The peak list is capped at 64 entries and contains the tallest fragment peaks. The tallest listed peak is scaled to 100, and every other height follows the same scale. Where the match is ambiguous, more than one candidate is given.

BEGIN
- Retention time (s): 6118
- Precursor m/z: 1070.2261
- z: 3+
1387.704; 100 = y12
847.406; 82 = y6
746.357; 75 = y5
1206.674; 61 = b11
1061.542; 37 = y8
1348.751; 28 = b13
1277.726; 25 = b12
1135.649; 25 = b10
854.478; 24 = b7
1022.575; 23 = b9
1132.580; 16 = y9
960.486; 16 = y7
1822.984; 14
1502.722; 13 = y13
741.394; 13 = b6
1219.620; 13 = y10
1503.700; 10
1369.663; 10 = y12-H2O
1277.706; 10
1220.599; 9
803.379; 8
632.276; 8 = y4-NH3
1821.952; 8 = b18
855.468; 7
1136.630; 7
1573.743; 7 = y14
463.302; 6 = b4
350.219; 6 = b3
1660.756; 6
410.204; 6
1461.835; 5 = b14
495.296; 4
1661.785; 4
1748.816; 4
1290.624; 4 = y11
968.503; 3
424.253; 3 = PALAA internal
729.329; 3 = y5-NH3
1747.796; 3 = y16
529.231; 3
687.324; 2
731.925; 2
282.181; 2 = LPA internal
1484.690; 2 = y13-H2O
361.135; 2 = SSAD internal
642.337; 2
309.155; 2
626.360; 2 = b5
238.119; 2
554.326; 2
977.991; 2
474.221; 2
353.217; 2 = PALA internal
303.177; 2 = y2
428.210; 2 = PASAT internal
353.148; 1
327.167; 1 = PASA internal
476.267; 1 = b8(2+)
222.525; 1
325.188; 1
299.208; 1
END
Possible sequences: {"LVHIYDLPALAAALSSADPASATITPW[+31.9898]QQR": 0.85}
Modified residues: dioxidation on W27
Theoretical neutral mass: 3207.6564 Da
Precursor mass error: +0.0 ppm
Intensity explained: 84%
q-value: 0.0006
Protein match: Mitotic checkpoint protein BUB3 (SMACR_04766, A0A8S9A0V2)
Precursor neutral mass: 3207.656 Da
Residues the ladder does not order: L1-H3, P26-Q28, Q29-R30

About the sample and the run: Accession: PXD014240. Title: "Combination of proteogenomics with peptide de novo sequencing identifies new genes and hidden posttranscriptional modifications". In terms of species, the sample is from Sordaria macrospora. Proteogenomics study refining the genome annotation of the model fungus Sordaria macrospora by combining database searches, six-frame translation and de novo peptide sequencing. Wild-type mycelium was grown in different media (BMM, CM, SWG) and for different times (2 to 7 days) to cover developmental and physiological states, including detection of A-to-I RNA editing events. Sample details: strain: R19027 (wild type); genotype: wild type; genome: PRJNA391581; material: mycelium; time: 7 days; medium: BMM liquid medium; method: trypsin digestion, pH 8. Proteolysis was carried out with trypsin.